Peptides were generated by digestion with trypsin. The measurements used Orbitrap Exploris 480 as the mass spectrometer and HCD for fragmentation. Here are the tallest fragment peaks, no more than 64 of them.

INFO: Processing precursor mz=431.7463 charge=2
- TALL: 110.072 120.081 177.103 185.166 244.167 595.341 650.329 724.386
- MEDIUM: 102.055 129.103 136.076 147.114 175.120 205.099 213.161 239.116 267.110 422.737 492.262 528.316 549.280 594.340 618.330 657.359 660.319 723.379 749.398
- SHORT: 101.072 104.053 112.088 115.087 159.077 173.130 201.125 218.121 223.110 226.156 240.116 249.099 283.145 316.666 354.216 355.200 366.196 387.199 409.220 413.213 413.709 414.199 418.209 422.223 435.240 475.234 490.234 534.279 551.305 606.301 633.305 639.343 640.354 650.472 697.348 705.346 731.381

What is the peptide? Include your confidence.
LVTGGPYR
Confidence: secure, 99%
Next best: none found

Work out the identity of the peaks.
112.09 is immonium R-NH3 | 136.08 is immonium Y | 175.12 is y1 | 185.17 is a2 | 213.16 is b2 | 316.67 is y6-H2O 2+ | 366.20 is y7-H2O 2+ | 418.21 is y3-NH3 | 422.74 is precursor-H2O 2+ | 435.24 is y3 | 475.23 is y4-NH3 | 492.26 is y4 | 549.28 is y5 | 633.31 is y6-NH3 | 650.33 is y6 | 731.38 is y7-H2O | 749.40 is y7

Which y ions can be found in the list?
y1, y3, y4, y5, y6 and y7.